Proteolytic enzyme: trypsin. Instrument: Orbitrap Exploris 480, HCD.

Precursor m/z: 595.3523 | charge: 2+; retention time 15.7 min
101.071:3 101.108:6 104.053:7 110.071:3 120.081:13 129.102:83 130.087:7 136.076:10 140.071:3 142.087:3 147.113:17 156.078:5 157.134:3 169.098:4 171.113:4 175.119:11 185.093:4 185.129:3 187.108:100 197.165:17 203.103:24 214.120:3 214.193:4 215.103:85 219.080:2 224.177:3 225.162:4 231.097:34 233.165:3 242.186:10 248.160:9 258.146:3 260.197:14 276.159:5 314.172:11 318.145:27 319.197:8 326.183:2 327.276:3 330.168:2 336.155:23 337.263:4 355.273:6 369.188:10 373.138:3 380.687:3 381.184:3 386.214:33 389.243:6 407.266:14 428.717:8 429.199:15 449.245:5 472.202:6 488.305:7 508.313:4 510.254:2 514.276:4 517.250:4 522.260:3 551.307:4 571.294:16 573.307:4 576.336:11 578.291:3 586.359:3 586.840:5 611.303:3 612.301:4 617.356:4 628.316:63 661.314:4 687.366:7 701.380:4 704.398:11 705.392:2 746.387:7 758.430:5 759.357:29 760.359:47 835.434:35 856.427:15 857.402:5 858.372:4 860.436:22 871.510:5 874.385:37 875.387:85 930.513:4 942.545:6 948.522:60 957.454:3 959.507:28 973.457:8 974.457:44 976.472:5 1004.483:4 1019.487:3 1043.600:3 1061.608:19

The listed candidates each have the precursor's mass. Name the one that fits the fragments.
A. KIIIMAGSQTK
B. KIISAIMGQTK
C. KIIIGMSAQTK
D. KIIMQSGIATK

Choice D (KIIMQSGIATK). Matched b and y fragment ions: 9 for A, 9 for B, 9 for C and 14 for D.

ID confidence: 0.99
Fragment assignments: 129.102 y_1-H2O, 948.522 y_9, 835.434 y_8, 1061.608 y_10, 147.113 y_1, 704.398 y_7, 576.336 y_6, 242.186 b_2, 248.160 y_2, 319.197 y_3, 104.053 Imm-M, 687.366 y_7-NH3, 130.087 y_1-NH3, 942.545 b_9, 355.273 b_3, 101.108 a_1, 871.510 b_8, 758.430 b_7, 586.840 precursor-NH3(2+), 214.193 a_2, 225.162 b_2-NH3, 930.513 y_9-H2O, 337.263 b_3-H2O, 1043.600 b_10, 327.276 a_3, 224.177 b_2-H2O, 101.071 Imm-Q
Looks chimeric with: DVVDMGGQPNR, 2+, precursor 594.28. Ions: 175.119 y_1, 215.103 b_2, 314.172 b_3, 386.214 y_3, 429.199 b_4, 514.276 y_4, 571.294 y_5, 628.316 y_6, 759.357 y_7, 874.385 y_8, 973.457 y_9